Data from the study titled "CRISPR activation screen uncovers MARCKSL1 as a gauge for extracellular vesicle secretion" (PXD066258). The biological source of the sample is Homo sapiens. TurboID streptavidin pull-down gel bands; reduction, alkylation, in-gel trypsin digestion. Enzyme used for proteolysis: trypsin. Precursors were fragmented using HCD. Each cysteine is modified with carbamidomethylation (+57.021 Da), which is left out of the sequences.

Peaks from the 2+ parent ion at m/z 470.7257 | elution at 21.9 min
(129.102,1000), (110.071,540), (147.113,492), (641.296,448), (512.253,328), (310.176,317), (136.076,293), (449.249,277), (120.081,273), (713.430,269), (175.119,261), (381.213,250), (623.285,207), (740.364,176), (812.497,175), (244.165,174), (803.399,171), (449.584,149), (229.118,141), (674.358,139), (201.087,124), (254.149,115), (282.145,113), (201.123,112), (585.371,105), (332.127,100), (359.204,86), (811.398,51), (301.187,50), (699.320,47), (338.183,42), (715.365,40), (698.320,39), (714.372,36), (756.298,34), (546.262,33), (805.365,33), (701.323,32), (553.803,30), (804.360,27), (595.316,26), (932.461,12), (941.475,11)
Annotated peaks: 147.11 = y1 +K | 310.18 = y2 +Y | 381.21 = y3 +A | 512.25 = y4 +M | 641.30 = y5 +E | 740.36 = y6 +V | 811.40 = y7 +A | 201.09 = b2 +EA | 129.10 = y1-H2O | 623.29 = y5-H2O | 282.15 = b3-H2O | 332.13 = int(EMA) | 136.08 = immonium Y
Match: EAVEMAYK, 99%
Modified residues: none
Monoisotopic mass: 939.4372 Da
Error: -0.3 ppm
Bonds covered: 7 of 7
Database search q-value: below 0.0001
Source protein: Ubiquitin carboxyl-terminal hydrolase 47 (USP47, Q96K76)
Residues: 636-643
Residues whose order the peaks leave open: none